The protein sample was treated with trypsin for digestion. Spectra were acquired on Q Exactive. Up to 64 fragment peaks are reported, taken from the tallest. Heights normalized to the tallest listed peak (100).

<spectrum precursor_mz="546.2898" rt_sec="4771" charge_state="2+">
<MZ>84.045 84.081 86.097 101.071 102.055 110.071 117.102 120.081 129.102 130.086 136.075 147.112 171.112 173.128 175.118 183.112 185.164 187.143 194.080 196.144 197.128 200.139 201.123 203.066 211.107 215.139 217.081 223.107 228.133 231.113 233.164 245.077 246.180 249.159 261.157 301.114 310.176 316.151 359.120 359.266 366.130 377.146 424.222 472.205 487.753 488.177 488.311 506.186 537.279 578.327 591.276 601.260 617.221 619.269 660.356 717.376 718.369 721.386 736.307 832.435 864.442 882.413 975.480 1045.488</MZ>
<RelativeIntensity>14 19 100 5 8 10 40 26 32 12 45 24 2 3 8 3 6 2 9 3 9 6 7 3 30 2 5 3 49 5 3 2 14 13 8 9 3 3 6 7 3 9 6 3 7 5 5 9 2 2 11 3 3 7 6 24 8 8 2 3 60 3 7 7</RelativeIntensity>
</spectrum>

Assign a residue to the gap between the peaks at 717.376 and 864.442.
The difference is 147.066, which corresponds to phenylalanine (F), residue mass 147.068.

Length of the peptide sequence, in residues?
A total of 10 residues.

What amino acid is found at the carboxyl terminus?
Lysine (K)

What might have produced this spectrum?
VQFGGDEIVK
P(correct): 0.99
Next best: nothing close

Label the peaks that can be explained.
y1 147.112, y2 246.180, y3 359.266, y4 488.311, y6 660.356, y7 717.376, y8 864.442, b2 228.133, y1-H2O 129.102, y1-NH3 130.086, y9-NH3 975.480, y9-H2O 2+ 487.753, b2-NH3 211.107, a2 200.139, precursor-H2O 2+ 537.279, internal DE-CO 217.081, internal DE 245.077, internal GGDE 359.120, internal FGGD 377.146, imm E-H2O 84.045, imm K-NH3 84.081, imm L/I 86.097, imm Q 101.071, imm E 102.055, imm F 120.081

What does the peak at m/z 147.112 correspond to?
mz=147.112; ion=y1; description=the last residue (K), charge 1+

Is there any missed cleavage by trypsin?
Missed cleavages: none.

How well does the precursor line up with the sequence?
Using the theoretical m/z of 546.2902, one obtains an error of -0.8 ppm.

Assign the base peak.
m/z 86.097 is identified as imm L/I, representing the immonium ion of leucine or isoleucine.